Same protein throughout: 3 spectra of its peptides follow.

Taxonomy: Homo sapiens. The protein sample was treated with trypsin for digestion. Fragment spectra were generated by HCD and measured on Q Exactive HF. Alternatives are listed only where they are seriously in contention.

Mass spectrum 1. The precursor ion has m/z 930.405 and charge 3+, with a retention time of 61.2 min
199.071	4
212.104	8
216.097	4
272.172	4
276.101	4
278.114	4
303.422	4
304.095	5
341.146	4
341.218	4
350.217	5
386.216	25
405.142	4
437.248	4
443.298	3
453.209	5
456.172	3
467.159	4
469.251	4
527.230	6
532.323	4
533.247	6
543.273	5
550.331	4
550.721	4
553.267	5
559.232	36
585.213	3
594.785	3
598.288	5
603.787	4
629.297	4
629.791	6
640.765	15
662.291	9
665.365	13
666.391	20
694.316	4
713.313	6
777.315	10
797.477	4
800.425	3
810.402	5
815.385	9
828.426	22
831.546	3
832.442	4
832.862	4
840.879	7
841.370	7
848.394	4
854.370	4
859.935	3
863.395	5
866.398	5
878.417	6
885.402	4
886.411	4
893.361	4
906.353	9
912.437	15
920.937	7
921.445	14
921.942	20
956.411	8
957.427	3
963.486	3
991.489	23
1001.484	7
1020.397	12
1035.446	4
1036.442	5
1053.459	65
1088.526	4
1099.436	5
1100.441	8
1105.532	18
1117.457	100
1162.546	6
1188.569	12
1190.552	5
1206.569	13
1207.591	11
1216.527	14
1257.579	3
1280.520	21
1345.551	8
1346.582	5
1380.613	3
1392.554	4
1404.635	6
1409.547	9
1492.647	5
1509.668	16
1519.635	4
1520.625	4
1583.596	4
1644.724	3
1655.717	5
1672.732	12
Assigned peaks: internal-PN 212.104, internal-NT 216.097, internal-TC(pam) 276.101, internal-YN 278.114, internal-C(pam)E 304.095, internal-PNE 341.146, b3 350.217, y3 386.216, internal-TC(pam)E 405.142, b4 437.248, internal-HSLD 453.209, internal-PNED 456.172, internal-C(pam)EY 467.159, y4-64 469.251, y9-64^2 527.230, b5-18 532.323, y4 533.247, b5 550.331, y9-17^2 550.721, b9^2 553.267, y9^2 559.232, internal-PNEDE 585.213, b10-18^2 594.785, y5-64 598.288, b10^2 603.787, y10^2 640.765, y5 662.291, b6 665.365, y6 777.315, a7 800.425, b7-18 810.402, b7 828.426, b14^2 885.402, y7 906.353, a8 963.486, b8 991.489, y8 1020.397, y9-64 1053.459, b9-17 1088.526, y9-18 1099.436, y9-17 1100.441, b9 1105.532, y9 1117.457, b10-18 1188.569, b10 1206.569, y10-64 1216.527, y10 1280.520, b11 1380.613, y11-17 1392.554, y11 1409.547, b12-17 1492.647, b12 1509.668, y12 1583.596, a13 1644.724, b13-17 1655.717, b13 1672.732
Sequences that fit:
* IVHSLDYYNTC(pam)EYPNEDEM(ox)PNR | 90%

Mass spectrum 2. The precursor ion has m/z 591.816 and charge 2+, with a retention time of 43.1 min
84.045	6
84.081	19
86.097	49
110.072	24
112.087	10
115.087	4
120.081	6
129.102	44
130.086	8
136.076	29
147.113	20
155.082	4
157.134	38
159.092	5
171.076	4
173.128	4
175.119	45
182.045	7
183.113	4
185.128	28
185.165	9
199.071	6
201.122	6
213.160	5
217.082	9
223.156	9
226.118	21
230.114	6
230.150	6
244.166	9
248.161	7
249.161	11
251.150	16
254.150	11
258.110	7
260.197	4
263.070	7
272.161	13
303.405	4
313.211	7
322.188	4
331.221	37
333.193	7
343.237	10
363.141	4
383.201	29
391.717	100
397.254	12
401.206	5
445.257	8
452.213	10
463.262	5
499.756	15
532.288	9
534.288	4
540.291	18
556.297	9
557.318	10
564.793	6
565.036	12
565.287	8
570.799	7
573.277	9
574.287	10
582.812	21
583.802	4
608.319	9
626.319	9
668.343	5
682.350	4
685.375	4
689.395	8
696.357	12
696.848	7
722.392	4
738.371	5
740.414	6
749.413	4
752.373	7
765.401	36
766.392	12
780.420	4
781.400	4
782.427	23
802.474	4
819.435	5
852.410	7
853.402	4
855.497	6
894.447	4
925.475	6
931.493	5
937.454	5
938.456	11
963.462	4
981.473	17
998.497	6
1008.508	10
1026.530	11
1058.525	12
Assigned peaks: imm. E-18 84.045, imm. L/I 86.097, imm. R-17 112.087, a2 157.134, internal-LS-28 173.128, y1 175.119, internal-LS-18 183.113, b2 185.128, internal-SE-18 199.071, internal-LS 201.122, internal-SE 217.082, internal-PQ 226.118, a3 244.166, b3-18 254.150, b3 272.161, y2-18 313.211, y2 331.221, y6-17^2 383.201, y6^2 391.717, b4 401.206, internal-EPQP 452.213, y8^2 499.756, y4-17 540.291, y9^2 556.297, y4 557.318, parent-18^2 582.812, internal-PQPER 608.319, b6 626.319, y5-17 668.343, y5 685.375, y6-17 765.401, y6 782.427, b8 852.410, y7-17 894.447, y8-17 981.473, y8 998.497, b9 1008.508
Sequences that fit:
* ALSEPQPERR | 99%

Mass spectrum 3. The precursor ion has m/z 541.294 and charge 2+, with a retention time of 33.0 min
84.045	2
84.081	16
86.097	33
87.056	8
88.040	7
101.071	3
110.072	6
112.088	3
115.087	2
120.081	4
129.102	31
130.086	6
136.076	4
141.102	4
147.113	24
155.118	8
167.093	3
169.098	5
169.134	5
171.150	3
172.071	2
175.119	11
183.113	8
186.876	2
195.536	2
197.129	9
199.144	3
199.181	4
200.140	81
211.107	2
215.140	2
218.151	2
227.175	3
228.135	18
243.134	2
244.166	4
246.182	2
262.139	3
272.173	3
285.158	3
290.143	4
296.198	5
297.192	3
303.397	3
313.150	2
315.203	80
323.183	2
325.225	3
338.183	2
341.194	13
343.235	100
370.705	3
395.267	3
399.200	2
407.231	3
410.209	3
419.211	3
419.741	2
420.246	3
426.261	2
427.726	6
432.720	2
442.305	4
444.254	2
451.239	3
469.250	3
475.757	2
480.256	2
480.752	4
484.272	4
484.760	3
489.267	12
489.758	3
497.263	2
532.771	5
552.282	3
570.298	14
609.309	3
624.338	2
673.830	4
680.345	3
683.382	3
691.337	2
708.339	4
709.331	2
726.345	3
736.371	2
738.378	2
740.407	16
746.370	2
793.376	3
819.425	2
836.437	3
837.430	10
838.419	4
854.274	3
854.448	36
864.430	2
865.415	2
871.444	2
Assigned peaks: imm. Q-17 84.045, imm. K-17 84.081, imm. L/I 86.097, a1 87.056, imm. Q 101.071, imm. H 110.072, y1-18 129.102, y1-17 130.086, y1 147.113, a2 200.140, b2-17 211.107, b2 228.135, internal-ING 285.158, y2-18 323.183, y2 341.194, y6^2 370.705, b4 399.200, y7-17^2 419.211, y7^2 427.726, y3-18 451.239, y3 469.250, y8-17^2 475.757, y8^2 484.272, parent-17^2 532.771, y4-18 552.282, y4 570.298, y5 683.382, y6 740.407, y7-18 836.437, y7-17 837.430, y7 854.448
Sequences that fit:
* NINGITQH(cam)K | 90%

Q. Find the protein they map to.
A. Serrate RNA effector molecule homolog (SRRT, Q9BXP5).

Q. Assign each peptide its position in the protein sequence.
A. ALSEPQPERR (451-460), NINGITQHK (506-514), IVHSLDYYNTCEYPNEDEMPNR (618-639).

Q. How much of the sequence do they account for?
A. Residue count: 41 covered of 876 total (5%).